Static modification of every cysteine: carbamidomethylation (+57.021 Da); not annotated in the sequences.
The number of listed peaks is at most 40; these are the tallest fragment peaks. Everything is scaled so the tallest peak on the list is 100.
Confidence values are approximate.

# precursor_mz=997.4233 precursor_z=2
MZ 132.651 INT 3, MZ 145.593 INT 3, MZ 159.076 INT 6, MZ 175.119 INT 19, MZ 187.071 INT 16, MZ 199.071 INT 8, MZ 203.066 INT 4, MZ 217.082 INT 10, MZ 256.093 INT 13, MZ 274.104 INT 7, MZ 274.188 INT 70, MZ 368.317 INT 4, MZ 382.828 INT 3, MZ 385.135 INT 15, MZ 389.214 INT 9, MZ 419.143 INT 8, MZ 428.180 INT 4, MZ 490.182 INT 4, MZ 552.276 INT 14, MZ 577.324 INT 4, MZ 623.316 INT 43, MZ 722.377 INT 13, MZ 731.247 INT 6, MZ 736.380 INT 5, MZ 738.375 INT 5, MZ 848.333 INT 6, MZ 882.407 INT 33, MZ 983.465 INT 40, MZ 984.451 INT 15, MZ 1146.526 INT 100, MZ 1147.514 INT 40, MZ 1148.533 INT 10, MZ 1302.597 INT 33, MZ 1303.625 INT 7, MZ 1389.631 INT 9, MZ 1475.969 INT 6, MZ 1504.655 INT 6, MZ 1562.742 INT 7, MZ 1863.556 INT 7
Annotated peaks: 175.119 = y1+ +R | 274.188 = y2+ +V | 389.214 = y3+ +D | 552.276 = y4+ +Y | 623.316 = y5+ +A | 722.377 = y6+ +V | 882.407 = y7+ +C | 983.465 = y8+ +T | 1146.526 = y9+ +Y | 1302.597 = y11+ +GV | 1389.631 = y12+ +S | 1504.655 = y13+ +D | 187.071 = b2+ +DA | 274.104 = b3+ +S | 490.182 = b5+ +ES | 848.333 = b9+ | 256.093 = b3-H2O+ | 385.135 = b4-H2O+ | 731.247 = b8-H2O+ | 159.076 = a2+ | 199.071 = int. SE-H2O | 203.066 = int. SD | 217.082 = int. SE | 419.143 = int. SESD
Proposed peptide: DASESDSGVYTCVAYDVR (high, 99%)
Mods: only the fixed ones
Explained intensity: 80%
Source protein: Terribly reduced optic lobes, isoform BD (trol, A0ACD4DAU3)
Taxon: Drosophila melanogaster
Neutral mass: 1992.832 Da

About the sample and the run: The sample was prepared from Drosophila melanogaster. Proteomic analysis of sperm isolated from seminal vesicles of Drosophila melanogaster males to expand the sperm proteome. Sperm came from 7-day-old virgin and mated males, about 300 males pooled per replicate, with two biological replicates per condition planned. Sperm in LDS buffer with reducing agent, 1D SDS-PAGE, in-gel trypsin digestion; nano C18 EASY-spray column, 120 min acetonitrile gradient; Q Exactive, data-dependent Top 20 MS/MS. The proteins had been digested by trypsin. The measurements were made on Q Exactive.